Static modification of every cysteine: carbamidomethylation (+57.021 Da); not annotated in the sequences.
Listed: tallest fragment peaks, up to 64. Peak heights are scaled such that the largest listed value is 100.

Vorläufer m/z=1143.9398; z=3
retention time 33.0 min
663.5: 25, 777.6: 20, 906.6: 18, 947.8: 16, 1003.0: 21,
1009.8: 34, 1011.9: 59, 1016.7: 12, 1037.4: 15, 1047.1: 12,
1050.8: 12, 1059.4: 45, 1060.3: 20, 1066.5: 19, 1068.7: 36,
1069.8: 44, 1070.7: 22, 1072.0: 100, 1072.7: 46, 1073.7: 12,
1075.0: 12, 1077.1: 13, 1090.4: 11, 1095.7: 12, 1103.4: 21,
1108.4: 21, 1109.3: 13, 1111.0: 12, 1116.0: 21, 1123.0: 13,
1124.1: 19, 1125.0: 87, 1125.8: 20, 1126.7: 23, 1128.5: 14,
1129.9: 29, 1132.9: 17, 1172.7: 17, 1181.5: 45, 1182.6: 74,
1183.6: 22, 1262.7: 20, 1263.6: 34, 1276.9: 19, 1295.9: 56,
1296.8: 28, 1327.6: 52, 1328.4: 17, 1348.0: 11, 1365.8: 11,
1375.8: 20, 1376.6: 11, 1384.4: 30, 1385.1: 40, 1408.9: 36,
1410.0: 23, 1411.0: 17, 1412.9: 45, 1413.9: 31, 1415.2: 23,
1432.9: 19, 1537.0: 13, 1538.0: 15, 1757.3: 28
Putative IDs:
* TDSLSSLRPIKVDSQEHKIILYENPNFTGK, probable, 90%
Modifications: none; Calculated mass: 3428.7940 Da; Explained intensity: 59%; Backbone bonds with an ion: 12 of 29
Peaks accounted for:
y6 663.5
y7 777.6
y8 906.6
y9 1069.8
y10 1182.6
y11 1295.9
y12 1408.9
y13 1537.0
y17(2+) 1009.8
y28(3+) 1072.0
b13 1412.9
b17(2+) 947.8
b18(2+) 1011.9
b20(2+) 1125.0
b21(2+) 1181.5
b22(2+) 1262.7
b23(2+) 1327.6
b24(2+) 1384.4
b25(2+) 1432.9
b29(3+) 1095.7
y22-18(2+) 1276.9
b19-18(2+) 1059.4
b20-18(2+) 1116.0
y10 isotope 1183.6
y11 isotope 1296.8
y12 isotope 1410.0
b13 isotope 1413.9
y13 isotope 1538.0

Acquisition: Source organism: Mus musculus. Protein cleavage by trypsin. Tandem mass spectra were obtained on LTQ Orbitrap Velos. Fragment masses are of low resolution, good to about 0.5 m/z.